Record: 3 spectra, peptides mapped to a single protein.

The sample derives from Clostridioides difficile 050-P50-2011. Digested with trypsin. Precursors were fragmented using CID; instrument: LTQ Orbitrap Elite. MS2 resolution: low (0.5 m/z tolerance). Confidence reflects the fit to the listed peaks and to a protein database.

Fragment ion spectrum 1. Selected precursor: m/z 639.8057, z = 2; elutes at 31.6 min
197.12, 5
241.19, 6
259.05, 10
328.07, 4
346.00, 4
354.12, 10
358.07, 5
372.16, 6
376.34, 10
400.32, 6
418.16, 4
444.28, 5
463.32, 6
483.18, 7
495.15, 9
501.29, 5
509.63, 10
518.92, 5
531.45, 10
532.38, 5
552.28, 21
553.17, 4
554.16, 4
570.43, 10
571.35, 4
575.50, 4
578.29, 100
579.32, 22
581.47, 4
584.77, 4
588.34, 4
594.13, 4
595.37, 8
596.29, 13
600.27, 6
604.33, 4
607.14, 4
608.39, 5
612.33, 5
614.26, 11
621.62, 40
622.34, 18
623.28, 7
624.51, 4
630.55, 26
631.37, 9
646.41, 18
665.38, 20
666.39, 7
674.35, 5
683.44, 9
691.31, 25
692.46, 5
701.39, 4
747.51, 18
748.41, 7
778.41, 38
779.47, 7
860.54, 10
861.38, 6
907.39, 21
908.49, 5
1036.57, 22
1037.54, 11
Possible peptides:
- EIEESIDSATGK, probability 0.99
Ions assigned: 354.12: b3-H2O; 372.16: b3; 376.34: y4; 463.32: y5; 483.18: b4-H2O; 501.29: b4; 518.92: y10 2+; 570.43: b5-H2O; 571.35: b5-H2O M+1; 578.29: y6; 579.32: y6 M+1; 588.34: b5; 674.35: y7-NH3; 683.44: b6-H2O; 691.31: y7; 692.46: y7 M+1; 701.39: b6; 778.41: y8; 779.47: y8 M+1; 907.39: y9; 908.49: y9 M+1; 1036.57: y10; 1037.54: y10 M+1

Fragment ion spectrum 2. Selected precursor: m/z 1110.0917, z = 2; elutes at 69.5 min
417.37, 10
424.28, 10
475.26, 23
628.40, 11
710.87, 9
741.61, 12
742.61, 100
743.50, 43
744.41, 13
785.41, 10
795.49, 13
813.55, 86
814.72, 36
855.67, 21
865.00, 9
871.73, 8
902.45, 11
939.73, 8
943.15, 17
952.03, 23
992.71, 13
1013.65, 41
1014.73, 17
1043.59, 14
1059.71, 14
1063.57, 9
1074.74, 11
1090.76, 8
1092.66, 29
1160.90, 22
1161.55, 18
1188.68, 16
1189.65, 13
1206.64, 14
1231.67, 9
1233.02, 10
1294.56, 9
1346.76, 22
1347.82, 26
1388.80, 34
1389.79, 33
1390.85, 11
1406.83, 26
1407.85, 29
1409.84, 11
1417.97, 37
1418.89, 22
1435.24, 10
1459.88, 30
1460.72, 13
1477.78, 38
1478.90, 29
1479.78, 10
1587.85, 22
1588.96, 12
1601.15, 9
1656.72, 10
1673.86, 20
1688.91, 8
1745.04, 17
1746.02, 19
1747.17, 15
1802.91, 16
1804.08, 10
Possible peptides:
- AFVVGGTGLADAM(ox)SIAPVASQLK, probability 0.99
Ions assigned: 417.37: b4; 475.26: y4; 628.40: y6-NH3; 742.61: y7; 743.50: y7 M+1; 795.49: y8-H2O; 813.55: y8; 814.72: y8 M+1; 855.67: b10-H2O; 1013.65: y10; 1014.73: y10 M+1; 1059.71: b12; 1074.74: y22 2+; 1160.90: y11; 1188.68: b13-H2O; 1189.65: b13-H2O M+1; 1206.64: b13; 1231.67: y12; 1346.76: y13; 1388.80: b15-H2O; 1389.79: b15-H2O M+1; 1406.83: b15; 1417.97: y14; 1418.89: y14 M+1; 1459.88: b16-H2O; 1460.72: b16-H2O M+1; 1477.78: b16; 1478.90: b16 M+1; 1587.85: y16; 1588.96: y16 M+1; 1673.86: b18; 1688.91: y17; 1745.04: b19; 1802.91: y19; 1804.08: y19 M+1

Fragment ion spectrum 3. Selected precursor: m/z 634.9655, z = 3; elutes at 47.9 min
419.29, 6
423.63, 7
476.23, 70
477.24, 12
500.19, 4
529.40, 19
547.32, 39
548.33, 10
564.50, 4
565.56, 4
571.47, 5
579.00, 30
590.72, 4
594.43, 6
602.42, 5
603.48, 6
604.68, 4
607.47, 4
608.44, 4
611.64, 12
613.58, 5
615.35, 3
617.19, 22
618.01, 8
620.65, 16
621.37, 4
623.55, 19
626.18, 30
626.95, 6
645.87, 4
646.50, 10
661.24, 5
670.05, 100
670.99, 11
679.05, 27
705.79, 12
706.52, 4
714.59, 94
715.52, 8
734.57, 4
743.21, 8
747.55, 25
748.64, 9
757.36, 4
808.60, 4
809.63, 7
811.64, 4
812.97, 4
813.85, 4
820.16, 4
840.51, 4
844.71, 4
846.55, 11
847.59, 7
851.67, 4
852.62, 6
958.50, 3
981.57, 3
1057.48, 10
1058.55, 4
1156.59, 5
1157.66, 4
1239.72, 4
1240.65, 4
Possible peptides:
- TYNNTYSNVVTVAGEDR, probability 0.99
Ions assigned: 419.29: y3; 476.23: y4; 477.24: y4 M+1; 529.40: b9 2+ or y5-H2O; 547.32: y5; 548.33: y5 M+1; 579.00: b10 2+; 594.43: b5; 620.65: b11-H2O 2+; 646.50: y6; 670.05: b12-H2O 2+; 679.05: b12 2+; 705.79: y13 2+ or b13-H2O 2+; 714.59: b13 2+; 747.55: y7; 748.64: y7 M+1; 757.36: b6; 820.16: y15 2+; 846.55: y8; 847.59: y8 M+1; 958.50: b8; 1057.48: b9; 1058.55: b9 M+1; 1156.59: b10; 1157.66: b10 M+1

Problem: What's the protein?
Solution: Precursor of the S-layer proteins (slpA, Q183M8).

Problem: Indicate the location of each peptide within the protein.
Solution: TYNNTYSNVVTVAGEDR (378-394), AFVVGGTGLADAMSIAPVASQLK (531-553), EIEESIDSATGK (595-606).

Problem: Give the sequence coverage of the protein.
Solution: Coverage by residue: 52 of 719 (7%).